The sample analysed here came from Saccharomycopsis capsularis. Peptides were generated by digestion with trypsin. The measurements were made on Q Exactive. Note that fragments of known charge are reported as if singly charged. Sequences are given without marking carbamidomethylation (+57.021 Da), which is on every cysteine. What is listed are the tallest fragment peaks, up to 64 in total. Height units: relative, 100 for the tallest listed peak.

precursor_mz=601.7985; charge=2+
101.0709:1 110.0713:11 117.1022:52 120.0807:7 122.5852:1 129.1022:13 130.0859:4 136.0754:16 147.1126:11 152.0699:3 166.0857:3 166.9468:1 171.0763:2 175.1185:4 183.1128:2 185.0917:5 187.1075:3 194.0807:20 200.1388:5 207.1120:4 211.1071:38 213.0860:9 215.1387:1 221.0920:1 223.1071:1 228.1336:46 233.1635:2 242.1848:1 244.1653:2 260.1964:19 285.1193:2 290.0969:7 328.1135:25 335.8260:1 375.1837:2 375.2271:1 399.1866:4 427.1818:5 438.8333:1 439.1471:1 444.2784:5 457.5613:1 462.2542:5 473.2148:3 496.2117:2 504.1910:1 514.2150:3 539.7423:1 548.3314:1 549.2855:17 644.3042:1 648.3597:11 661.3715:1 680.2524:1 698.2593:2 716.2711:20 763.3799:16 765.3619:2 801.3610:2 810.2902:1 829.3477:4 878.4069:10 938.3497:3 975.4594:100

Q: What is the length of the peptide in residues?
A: It contains 11 residues.

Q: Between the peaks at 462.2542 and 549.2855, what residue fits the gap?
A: For a gap of 87.0313, the match is serine (S), with residue mass 87.0320.

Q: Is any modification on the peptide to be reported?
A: No modification to report.

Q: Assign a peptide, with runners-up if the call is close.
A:
- VQPDDVSSDLK (confidence 0.99)

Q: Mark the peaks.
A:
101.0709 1 immonium Q
110.0713 11 n/a
117.1022 52 n/a
120.0807 7 n/a
122.5852 1 n/a
129.1022 13 y(1)-H2O
130.0859 4 y(1)-NH3
136.0754 16 n/a
147.1126 11 y(1)
152.0699 3 n/a
166.0857 3 n/a
166.9468 1 n/a
171.0763 2 n/a
175.1185 4 n/a
183.1128 2 n/a
185.0917 5 int. PD-CO
187.1075 3 int. VS
194.0807 20 n/a
200.1388 5 a(2)
207.1120 4 n/a
211.1071 38 b(2)-NH3
213.0860 9 int. PD
215.1387 1 n/a
221.0920 1 n/a
223.1071 1 n/a
228.1336 46 b(2)
233.1635 2 n/a
242.1848 1 y(2)-H2O
244.1653 2 n/a
260.1964 19 y(2)
285.1193 2 n/a
290.0969 7 int. SSD
328.1135 25 int. PDD
335.8260 1 n/a
375.1837 2 n/a
375.2271 1 n/a
399.1866 4 n/a
427.1818 5 int. PDDV
438.8333 1 n/a
439.1471 1 n/a
444.2784 5 n/a
457.5613 1 n/a
462.2542 5 y(4)
473.2148 3 n/a
496.2117 2 n/a
504.1910 1 n/a
514.2150 3 int. PDDVS
539.7423 1 n/a
548.3314 1 n/a
549.2855 17 y(5)
644.3042 1 n/a
648.3597 11 y(6)
661.3715 1 n/a
680.2524 1 n/a
698.2593 2 n/a
716.2711 20 n/a
763.3799 16 y(7)
765.3619 2 n/a
801.3610 2 n/a
810.2902 1 n/a
829.3477 4 n/a
878.4069 10 y(8)
938.3497 3 n/a
975.4594 100 y(9)

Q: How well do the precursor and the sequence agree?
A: m/z calculated: 601.7986. Resulting error: -0.2 ppm.